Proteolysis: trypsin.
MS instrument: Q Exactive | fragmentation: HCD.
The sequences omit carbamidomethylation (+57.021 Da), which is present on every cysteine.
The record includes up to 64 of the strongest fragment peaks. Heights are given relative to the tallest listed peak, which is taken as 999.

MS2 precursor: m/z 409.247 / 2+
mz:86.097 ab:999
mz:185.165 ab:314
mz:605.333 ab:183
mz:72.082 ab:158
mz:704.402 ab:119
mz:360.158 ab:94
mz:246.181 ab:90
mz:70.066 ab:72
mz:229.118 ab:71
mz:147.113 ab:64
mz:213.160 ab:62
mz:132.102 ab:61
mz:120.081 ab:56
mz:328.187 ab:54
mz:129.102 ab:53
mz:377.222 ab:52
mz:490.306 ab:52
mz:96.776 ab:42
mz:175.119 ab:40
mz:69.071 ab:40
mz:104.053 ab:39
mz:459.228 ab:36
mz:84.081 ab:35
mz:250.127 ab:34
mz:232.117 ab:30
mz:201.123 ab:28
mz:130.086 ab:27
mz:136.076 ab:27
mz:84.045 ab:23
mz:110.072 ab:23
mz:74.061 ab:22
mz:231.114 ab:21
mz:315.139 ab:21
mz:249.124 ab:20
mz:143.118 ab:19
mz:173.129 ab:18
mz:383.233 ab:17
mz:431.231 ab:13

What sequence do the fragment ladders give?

Neutral mass 816.479 Da (precursor m/z 409.247, 2+).

y series, C-terminal residue first, counted from water plus a proton (19.018):
y1 147.113: +128.095 = K
y2 246.181: +99.068 = V
y3 377.222: +131.041 = M
y4 490.306: +113.084 = L/I
y5 605.333: +115.027 = D
y6 704.402: +99.069 = V
Whole peptide (MH+) minus the last y ion: 113.08 = L/I

From the N-terminus, the b series, with one proton (1.007) as its origin:
b2 213.160: +212.153 = maybe L/I + V; order not shown
b3 328.187: +115.027 = D

matched_peptide = IVDLMVK; calculated_mass = 816.478 Da. The ladders do not distinguish L from I.

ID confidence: secure
Identified fragments:
147.113	y1
246.181	y2
377.222	y3
490.306	y4
605.333	y5
704.402	y6
213.160	b2
328.187	b3
129.102	y1-H2O
130.086	y1-NH3
185.165	a2
201.123	int DL-CO
229.118	int DL
360.158	int DLM
459.228	int VDLM
72.082	imm. V
84.081	imm. K-NH3
86.097	imm. L/I
104.053	imm. M